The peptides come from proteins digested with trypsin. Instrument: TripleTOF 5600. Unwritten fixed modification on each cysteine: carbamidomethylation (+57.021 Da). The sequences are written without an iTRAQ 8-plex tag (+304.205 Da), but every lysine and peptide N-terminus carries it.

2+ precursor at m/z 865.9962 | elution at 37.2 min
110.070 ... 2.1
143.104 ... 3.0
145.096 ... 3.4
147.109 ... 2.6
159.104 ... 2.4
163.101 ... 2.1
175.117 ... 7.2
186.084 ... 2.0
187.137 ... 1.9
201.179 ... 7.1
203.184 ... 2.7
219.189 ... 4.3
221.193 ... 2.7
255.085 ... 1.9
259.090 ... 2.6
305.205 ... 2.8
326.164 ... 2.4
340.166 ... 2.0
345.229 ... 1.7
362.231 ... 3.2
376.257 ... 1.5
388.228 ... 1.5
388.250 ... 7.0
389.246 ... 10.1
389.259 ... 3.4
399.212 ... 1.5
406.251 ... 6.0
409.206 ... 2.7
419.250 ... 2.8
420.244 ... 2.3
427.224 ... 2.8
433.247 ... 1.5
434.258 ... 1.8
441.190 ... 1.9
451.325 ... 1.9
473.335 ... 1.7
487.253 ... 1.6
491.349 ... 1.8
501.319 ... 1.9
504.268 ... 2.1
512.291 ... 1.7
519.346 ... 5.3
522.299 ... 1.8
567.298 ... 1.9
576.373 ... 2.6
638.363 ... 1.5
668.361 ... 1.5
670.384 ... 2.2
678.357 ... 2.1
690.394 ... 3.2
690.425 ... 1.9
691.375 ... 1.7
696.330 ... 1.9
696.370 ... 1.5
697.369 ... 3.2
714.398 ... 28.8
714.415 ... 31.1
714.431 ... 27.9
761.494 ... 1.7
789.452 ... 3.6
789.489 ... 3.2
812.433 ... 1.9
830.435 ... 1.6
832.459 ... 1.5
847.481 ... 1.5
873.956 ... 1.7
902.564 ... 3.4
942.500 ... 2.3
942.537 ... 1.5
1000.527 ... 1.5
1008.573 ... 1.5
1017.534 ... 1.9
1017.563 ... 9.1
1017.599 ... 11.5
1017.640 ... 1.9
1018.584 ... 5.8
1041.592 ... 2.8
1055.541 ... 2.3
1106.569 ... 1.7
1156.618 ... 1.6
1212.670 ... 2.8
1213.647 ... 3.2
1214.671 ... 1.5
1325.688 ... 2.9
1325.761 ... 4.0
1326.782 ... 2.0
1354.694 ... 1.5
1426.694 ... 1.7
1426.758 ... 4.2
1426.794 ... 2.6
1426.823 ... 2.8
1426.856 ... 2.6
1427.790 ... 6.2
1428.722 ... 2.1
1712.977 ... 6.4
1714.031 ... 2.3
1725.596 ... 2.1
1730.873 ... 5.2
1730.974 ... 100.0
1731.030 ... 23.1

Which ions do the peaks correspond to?
- 714.415: y6
- 1017.599: b7
- 389.246: y3
- 175.117: y1
- 519.346: b2
- 1426.758: b11-NH3
- 1325.761: y12
- 902.564: b6
- 789.489: b5
- 1212.670: y11
- 1041.592: y9
- 576.373: b3
- 504.268: y4
- 491.349: a2
- 512.291: y9-H2O^2+
- 487.253: y4-NH3
- 942.537: y8

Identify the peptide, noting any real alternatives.
TLGNVIDPLDTIR 99%

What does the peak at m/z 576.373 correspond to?
You are looking at b3 at m/z 576.373, which corresponds to the first 3 residues (TLG), charge 1+.

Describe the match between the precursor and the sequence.
The theoretical m/z is 866.0013, which gives an error of -5.9 ppm.

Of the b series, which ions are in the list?
b2, b3, b5, b6 and b7.